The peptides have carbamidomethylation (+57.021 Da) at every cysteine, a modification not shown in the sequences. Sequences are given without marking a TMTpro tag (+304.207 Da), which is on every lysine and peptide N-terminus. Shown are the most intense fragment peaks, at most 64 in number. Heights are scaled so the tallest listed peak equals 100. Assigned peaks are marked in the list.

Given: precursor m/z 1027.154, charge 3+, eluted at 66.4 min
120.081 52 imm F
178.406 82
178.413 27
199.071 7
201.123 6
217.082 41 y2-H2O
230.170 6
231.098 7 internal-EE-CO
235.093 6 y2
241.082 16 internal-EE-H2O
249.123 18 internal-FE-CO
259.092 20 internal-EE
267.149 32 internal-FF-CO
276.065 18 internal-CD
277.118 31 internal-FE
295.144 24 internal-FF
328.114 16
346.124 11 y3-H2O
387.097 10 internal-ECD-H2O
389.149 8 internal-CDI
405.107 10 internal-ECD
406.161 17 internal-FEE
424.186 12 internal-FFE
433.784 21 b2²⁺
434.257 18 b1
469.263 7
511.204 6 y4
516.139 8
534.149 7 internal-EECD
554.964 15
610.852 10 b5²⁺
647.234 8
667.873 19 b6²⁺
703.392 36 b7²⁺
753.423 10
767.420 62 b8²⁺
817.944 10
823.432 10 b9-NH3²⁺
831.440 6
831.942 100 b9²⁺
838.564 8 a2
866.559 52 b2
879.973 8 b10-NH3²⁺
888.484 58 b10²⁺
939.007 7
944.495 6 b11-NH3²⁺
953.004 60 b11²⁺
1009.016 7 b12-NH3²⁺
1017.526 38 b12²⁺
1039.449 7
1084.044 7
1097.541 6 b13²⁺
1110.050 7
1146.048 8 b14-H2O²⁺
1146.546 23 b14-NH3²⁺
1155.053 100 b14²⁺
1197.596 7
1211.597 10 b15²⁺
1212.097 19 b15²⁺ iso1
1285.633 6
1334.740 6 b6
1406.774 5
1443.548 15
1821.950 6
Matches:
#1 EKPPCNAQELEECDIFFEES, probability 99%
Modified residues: only the fixed ones
Chemical formula: C121[13C]14H205N27[15N]4O46S2
Share of listed intensity explained: 79%
Bonds covered: 15 of 19
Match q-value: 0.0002
Neutral mass: 3078.440 Da
Specificity: one end was not made by the enzyme

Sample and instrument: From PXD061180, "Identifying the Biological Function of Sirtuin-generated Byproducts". This one is from Homo sapiens. The sample: strain: HCT116; material: cell lysate; extract: soluble fraction after 48-58 °C heat gradient; multiplexed treatments: water control, O-acetyl-ADP-ribose, ADP-ribose, nicotinamide, NAD, AMP (1 mM each). Digestion protease: trypsin. Mass spectrometer: Orbitrap Fusion Lumos. Fragmentation method: HCD.